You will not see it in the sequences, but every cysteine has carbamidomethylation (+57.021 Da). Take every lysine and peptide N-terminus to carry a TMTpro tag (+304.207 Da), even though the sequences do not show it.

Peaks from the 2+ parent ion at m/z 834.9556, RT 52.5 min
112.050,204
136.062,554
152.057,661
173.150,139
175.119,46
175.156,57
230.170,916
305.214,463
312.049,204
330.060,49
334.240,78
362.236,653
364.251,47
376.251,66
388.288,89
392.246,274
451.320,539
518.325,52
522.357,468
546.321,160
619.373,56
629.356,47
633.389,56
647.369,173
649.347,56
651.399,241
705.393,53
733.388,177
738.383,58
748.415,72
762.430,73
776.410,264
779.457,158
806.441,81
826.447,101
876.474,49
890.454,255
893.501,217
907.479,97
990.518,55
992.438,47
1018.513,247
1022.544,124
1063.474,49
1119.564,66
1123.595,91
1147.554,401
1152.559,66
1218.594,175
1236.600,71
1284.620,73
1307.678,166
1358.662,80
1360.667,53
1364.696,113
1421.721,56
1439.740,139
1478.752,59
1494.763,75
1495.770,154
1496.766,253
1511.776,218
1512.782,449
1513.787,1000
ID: GPSTENQEAK
Chance of being right: 0.99
Mass error: -0.5 ppm; Protein match: Golgi-specific brefeldin A-resistance guanine nucleotide exchange factor 1 (GBF1, Q92538); Residues: 1096-1105; Protein's organism: Homo sapiens; Order taken from the database: P2-S3
Peak identities: 362.236 is b1, 451.320 is y1, 522.357 is y2, 305.214 is intact tag, 1147.554 is b8, 776.410 is b5, 890.454 is b6, 1018.513 is b7, 651.399 is y3, 893.501 is y5, 1218.594 is b9, 647.369 is b4, 1307.678 is y9, 546.321 is b3, 779.457 is y4, 1022.544 is y6, 826.447 is parent-NH3++, 1123.595 is y7, 334.240 is a1, 762.430 is y4-NH3, 748.415 is a5, 1119.564 is a8, 619.373 is a4, 633.389 is y3-H2O, 990.518 is a7, 518.325 is a3, 876.474 is y5-NH3, 629.356 is b4-H2O

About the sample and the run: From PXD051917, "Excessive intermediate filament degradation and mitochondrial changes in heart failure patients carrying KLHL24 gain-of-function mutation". Taxon: Homo sapiens. The protease used was trypsin. Fragment spectra were generated by HCD and measured on Orbitrap Exploris 480.